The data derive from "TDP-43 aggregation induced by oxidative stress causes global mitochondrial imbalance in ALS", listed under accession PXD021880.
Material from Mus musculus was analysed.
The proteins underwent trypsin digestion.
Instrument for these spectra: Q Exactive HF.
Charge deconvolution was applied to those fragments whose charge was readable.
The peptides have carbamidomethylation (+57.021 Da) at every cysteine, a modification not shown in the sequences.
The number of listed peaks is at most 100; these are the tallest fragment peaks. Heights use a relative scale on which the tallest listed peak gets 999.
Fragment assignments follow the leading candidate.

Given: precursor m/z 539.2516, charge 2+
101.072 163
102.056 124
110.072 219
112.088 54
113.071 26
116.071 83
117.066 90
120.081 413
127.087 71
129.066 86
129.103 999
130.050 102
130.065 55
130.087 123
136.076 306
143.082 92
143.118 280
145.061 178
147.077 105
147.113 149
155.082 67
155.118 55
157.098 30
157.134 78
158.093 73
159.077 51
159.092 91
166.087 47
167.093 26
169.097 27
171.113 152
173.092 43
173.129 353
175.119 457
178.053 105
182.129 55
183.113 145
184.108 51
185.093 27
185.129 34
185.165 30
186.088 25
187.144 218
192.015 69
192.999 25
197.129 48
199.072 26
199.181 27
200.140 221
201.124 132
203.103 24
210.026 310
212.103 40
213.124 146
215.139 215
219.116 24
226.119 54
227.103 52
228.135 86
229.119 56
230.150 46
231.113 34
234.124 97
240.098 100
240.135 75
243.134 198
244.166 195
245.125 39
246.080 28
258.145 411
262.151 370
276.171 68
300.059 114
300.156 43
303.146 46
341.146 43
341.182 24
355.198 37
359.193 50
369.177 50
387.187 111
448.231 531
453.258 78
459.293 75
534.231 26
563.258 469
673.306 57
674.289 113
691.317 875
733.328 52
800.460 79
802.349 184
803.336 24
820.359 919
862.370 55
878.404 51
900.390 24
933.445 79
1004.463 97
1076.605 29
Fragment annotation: imm Q 101.072; imm E 102.056; imm R-NH3 112.088; a2 117.066; b2 145.061; y1-NH3 158.093; imm W 159.092; y1 175.119; a3 230.150; b3-H2O 240.135; y2-NH3 245.125; b3 258.145; y2 262.151; int GLE 300.156; a4 359.193; b4-H2O 369.177; b4 387.187; y3 448.231; y4 563.258; y5-H2O 673.306; y5-NH3 674.289; y5 691.317; y6-H2O 802.349; y6-NH3 803.336; y6 820.359; y7 933.445
Hits: {"SGLEQDWSR": "99%"}
Formula: C45H68N14O17 | Monoisotopic mass: 1076.4887 Da | Mass error: -0.0 ppm | Intensity explained: 42% | Bonds covered: 7 of 8 | Protein: Ubiquitin carboxyl-terminal hydrolase 42 (Usp42, B2RQC2) | Measured neutral mass: 1076.489 Da | Order not shown by the fragments: S1-G2